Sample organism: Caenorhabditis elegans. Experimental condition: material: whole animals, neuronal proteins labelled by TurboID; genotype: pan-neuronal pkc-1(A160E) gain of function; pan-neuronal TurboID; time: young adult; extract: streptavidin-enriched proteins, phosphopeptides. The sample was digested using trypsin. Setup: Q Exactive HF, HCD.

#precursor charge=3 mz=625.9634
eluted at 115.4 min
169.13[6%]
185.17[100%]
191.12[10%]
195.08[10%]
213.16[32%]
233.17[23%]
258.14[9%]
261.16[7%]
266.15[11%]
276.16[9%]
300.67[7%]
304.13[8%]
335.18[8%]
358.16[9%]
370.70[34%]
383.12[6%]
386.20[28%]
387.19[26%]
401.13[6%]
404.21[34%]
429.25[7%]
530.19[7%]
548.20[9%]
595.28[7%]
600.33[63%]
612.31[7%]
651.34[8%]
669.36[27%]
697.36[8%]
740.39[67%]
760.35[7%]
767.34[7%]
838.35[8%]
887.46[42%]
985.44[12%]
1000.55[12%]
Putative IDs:
  VIEDSSFLFAS[Phospho]PVQEK, 0.99
Mods: phosphorylation on S11 | Error: -1.0 ppm | Intensity explained: 83% | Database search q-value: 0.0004 | Protein's organism: Caenorhabditis elegans | Precursor neutral mass: 1874.868 Da | Residues the ladder does not order: V1-I2, E3-L8, F9-A10, P12-V13, E15-K16
Interpreted peaks: y2 +EK (276.16) | y3 +Q (404.21) | y5 +PV (600.33) | y5++ (300.67) | y6 +S[Phospho] (767.34) | y8 +FA (985.44) | b2 +VI (213.16) | y2-H2O (258.14) | y3-H2O (386.20) | y3-NH3 (387.19) | y6-H3PO4 (669.36) | y6-H3PO4++ (335.18) | y7-H3PO4 (740.39) | y7-H3PO4++ (370.70) | y8-H3PO4 (887.46) | y9-H3PO4 (1000.55) | b7-H2O (760.35) | a2 (185.17) | FL-CO internal (233.17) | FL internal (261.16) | IED internal (358.16)